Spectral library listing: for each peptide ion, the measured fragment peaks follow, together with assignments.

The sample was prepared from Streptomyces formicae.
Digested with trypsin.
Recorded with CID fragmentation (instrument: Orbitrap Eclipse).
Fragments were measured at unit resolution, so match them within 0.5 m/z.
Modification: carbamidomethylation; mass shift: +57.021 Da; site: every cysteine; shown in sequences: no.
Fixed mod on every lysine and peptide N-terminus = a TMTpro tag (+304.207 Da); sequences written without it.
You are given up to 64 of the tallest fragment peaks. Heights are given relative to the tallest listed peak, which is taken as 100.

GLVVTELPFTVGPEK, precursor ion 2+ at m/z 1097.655
	1745.0[7]
	1720.9[8]
	1622.8[6]
	1621.9[20]
	1620.9[5] (y12)
	1523.8[6]
	1522.9[33]
	1521.9[11] (y11)
	1518.9[17]
	1517.9[6] (b12)
	1461.9[25]
	1460.8[10] (b11)
	1445.0[5]
	1443.9[37]
	1442.9[17] (b11-H2O)
	1421.8[11]
	1420.8[5] (y10)
	1362.8[14]
	1361.8[7] (b10)
	1344.7[6]
	1293.7[4]
	1292.8[21]
	1291.8[16] (y9)
	1261.7[13]
	1260.7[7] (b9)
	1180.7[15]
	1179.7[100]
	1178.7[82] (y8)
	1161.7[6] (y8-NH3)
	1160.7[3] (y8-H2O)
	1081.5[4] (y7)
	1080.2[7]
	1076.2[4]
	1066.6[10]
	1066.0[10]
	1044.5[3]
	1018.6[12]
	1017.6[87]
	1016.6[98] (b7)
	988.6[5] (a7)
	935.6[12]
	934.6[14] (y6)
	905.6[4]
	904.6[30]
	903.6[38] (b6)
	886.5[5]
	885.6[5] (b6-H2O)
	834.5[8] (y5 isotope)
	833.5[15] (y5)
	775.5[4] (b5 isotope)
	774.5[9] (b5)
	735.4[37] (y4 isotope)
	734.5[68] (y4)
	678.4[9] (y3 isotope)
	677.4[18] (y3)
	674.5[12] (b4 isotope)
	673.6[24] (b4)
	575.4[9] (b3 isotope)
	574.4[20] (b3)
	476.4[5]
	475.4[12] (b2)
	451.3[10] (y1)
	447.3[3] (a2)
	362.3[4] (b1)
Conf.: 0.99

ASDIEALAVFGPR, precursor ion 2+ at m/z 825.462
	1520.8[11]
	1495.8[42]
	1494.8[64]
	1493.8[40]
	1492.7[77]
	1491.7[18]
	1490.8[29]
	1489.7[62]
	1488.7[13]
	1420.8[15]
	1345.7[12]
	1321.8[12] (b10)
	1274.6[35] (y12)
	1187.6[14] (y11)
	1174.6[24] (b9)
	1100.5[12]
	1075.5[21] (b8)
	1072.5[79] (y10)
	1012.9[10]
	1004.5[15] (b7)
	959.6[22] (y9)
	891.4[20] (b6)
	830.5[26] (y8)
	816.4[31] (precursor-H2O 2+)
	813.5[18]
	811.5[12]
	810.8[23]
	808.2[26]
	807.6[54]
	807.2[59]
	803.1[11]
	802.6[11]
	798.6[13]
	797.4[12]
	795.3[13]
	794.9[19]
	793.5[13]
	791.6[13]
	790.8[11]
	790.4[17]
	785.2[26]
	784.8[29]
	784.4[30]
	781.3[17]
	776.7[12]
	766.7[12]
	764.8[32]
	760.3[18]
	759.7[38] (y7)
	751.9[28]
	710.4[14]
	704.3[100]
	691.4[17] (b4)
	689.7[13]
	678.3[56]
	669.3[12]
	646.4[11] (y6)
	613.3[16]
	578.3[57] (b3)
	557.3[11] (y5-H2O)
	538.3[11]
	502.8[11]
	451.2[16]
	376.2[13] (b1)
Conf.: 0.99

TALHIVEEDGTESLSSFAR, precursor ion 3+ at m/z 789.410
	1527.6[15] (y14 isotope)
	1526.7[22] (y14)
	1427.6[24] (y13)
	1298.5[30] (y12)
	1169.5[39] (y11)
	1136.7[17]
	1104.1[23]
	1054.6[41] (y10)
	997.4[16] (y9)
	960.6[30]
	960.1[26]
	953.4[69]
	952.9[45]
	903.4[23]
	896.4[29] (y8)
	891.5[25] (b14-H2O 2+)
	889.4[26]
	889.0[37] (y16 2+)
	888.4[48]
	853.4[37]
	852.9[25]
	844.0[25] (b13 2+)
	840.6[20] (b5)
	780.7[17]
	772.0[17]
	771.3[29]
	768.6[16]
	767.4[48] (y7)
	763.4[25]
	761.4[44]
	754.4[46]
	754.0[25]
	749.2[19]
	745.4[26]
	740.4[17]
	735.7[20] (b11 2+)
	732.9[37]
	732.3[48]
	727.5[31] (b4)
	726.8[20] (b11-H2O 2+)
	726.1[57]
	725.4[47]
	718.4[18]
	690.5[44]
	689.9[78]
	685.4[29] (b10 2+)
	680.4[17] (y6)
	675.3[17]
	656.8[59] (b9 2+)
	626.0[32]
	625.4[100]
	609.8[15]
	609.3[42]
	603.4[33]
	599.8[22]
	599.2[16]
	590.3[55] (b3)
	567.2[30] (y5)
	560.4[21]
	534.9[66] (b7 2+)
	491.8[23]
	470.2[35] (b6 2+)
	420.7[48] (b5 2+)
	364.2[45] (b4 2+)
Conf.: 0.99